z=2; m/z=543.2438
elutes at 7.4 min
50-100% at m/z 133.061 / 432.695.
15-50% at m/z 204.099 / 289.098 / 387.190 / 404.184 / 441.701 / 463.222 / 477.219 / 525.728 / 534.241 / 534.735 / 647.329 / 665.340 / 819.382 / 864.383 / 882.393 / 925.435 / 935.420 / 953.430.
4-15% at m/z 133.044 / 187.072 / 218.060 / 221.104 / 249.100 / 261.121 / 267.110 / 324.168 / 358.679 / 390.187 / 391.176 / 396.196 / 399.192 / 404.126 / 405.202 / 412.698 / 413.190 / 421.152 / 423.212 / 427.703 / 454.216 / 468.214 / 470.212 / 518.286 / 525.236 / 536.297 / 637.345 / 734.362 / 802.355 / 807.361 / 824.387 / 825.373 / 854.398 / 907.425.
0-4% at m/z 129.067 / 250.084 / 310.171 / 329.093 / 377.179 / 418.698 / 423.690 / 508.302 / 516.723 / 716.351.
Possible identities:
  EHRLEC[Carbamidomethyl]GAN (firm, 99%)
Modified residues: carbamidomethylation on C6
Elemental formula: C42H68N16O16S
Precursor error: +1.0 ppm
Backbone bonds with an ion: 7 of 8
Source protein: Uromodulin (UMOD, P07911)
Protein positions: 330-338
Organism: Homo sapiens
Specificity: one end was not made by the enzyme
Stretches of unproven order: E1-H2
Peak annotations:
ion	m/z
GA internal	129.067
immonium C(cam)	133.044
y1	133.061
y2-NH3	187.072
y2	204.099
C[Carbamidomethyl]G internal	218.060
b2-H2O	249.100
y3	261.121
b2	267.110
C[Carbamidomethyl]GA internal	289.098
b5-H2O(2+)	324.168
y4-NH3	404.126
b6-H2O(2+)	404.184
b3-H2O	405.202
b6(2+)	413.190
y4	421.152
b3	423.212
b7-H2O(2+)	432.695
b7(2+)	441.701
b8-H2O(2+)	468.214
y8-NH3(2+)	470.212
b8(2+)	477.219
a4	508.302
b4-H2O	518.286
prec-H2O(2+)	534.241
prec-NH3(2+)	534.735
b4	536.297
a5	637.345
b5-H2O	647.329
b5	665.340
y7-NH3	802.355
b6-H2O	807.361
y7	819.382
b6	825.373
a7	854.398
b7-H2O	864.383
b7	882.393
a8	925.435
b8-H2O	935.420
b8	953.430

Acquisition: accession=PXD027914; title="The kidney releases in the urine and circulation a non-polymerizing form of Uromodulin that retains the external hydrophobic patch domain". The sample derives from Homo sapiens. Sample conditions: method: Orbitrap Fusion Lumos, chymotrypsin digest, EThcD. The protein sample was treated with chymotrypsin for digestion. The spectra were recorded with HCD fragmentation.